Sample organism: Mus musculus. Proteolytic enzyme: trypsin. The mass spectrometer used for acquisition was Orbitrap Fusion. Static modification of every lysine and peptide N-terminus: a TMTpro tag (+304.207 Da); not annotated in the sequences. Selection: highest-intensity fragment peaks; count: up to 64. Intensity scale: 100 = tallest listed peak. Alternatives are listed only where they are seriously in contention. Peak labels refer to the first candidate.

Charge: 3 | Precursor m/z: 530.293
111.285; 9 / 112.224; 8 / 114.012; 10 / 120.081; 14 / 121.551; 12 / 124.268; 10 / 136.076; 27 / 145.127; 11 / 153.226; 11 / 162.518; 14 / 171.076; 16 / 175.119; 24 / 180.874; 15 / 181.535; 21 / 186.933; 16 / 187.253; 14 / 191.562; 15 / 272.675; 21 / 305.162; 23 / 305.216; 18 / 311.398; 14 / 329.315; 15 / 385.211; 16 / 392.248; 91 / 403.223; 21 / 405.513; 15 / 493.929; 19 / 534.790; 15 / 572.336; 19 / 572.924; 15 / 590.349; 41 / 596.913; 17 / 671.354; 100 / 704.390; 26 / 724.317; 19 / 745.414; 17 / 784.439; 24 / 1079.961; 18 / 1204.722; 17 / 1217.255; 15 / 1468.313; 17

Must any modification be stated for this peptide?
No modifications to list.

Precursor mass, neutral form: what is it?
Using (m/z − 1.00728) × 3, the mass is 1587.857 Da.

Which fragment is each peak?
y1 +R 175.119
y5 671.354
y6 +I 784.439
b1 +S 392.248
b3 +PT 590.349
b4 +N 704.390
y2-NH3 305.162
b3-H2O 572.336
Imm-F 120.081
Imm-Y 136.076
tag ion 305.216

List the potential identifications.
SPTNTISVYFR
Est. probability: 99%
Could also be: none

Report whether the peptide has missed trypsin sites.
No missed cleavages.